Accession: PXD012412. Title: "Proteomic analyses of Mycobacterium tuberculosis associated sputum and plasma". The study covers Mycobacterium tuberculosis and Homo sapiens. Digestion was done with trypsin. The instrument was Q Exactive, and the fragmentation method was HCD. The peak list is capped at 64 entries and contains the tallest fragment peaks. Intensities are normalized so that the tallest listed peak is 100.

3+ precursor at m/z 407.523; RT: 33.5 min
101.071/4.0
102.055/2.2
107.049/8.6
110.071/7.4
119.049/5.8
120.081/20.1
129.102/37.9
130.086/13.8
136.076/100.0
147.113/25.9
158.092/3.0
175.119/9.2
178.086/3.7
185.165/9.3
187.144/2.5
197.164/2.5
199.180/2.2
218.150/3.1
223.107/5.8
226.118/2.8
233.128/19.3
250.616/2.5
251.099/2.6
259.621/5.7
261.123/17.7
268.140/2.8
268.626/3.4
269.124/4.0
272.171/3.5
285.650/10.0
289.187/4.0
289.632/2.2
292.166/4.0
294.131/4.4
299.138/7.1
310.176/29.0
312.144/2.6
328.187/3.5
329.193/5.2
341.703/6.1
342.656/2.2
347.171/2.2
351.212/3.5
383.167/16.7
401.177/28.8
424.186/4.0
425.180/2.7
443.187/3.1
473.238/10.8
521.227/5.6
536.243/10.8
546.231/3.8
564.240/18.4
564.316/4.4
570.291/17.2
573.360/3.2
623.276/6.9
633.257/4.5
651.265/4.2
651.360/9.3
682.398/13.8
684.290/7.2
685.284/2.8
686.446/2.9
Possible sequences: {"ERDYSPYYK": "99%"}
PTMs: none; Theoretical neutral mass: 1219.5510 Da; Bond coverage: 6 of 8; Protein's organism: Homo sapiens; Observed mass: 1219.547 Da; Peptide ends: one end was not made by the enzyme
Peak assignments:
  136.076 immonium Y
  129.102 y1-18
  310.176 y2
  401.177 b3
  147.113 y1
  233.128 internal PY-28
  564.240 b4
  261.123 internal PY
  570.291 y4
  383.167 b3-18
  130.086 y1-17
  536.243 a4
  473.238 y3
  285.650 y4^2
  633.257 b5-18
  269.124 b2-17
  292.166 y2-18
  424.186 internal PYY
  546.231 b4-18
  268.140 b2-18
  102.055 a1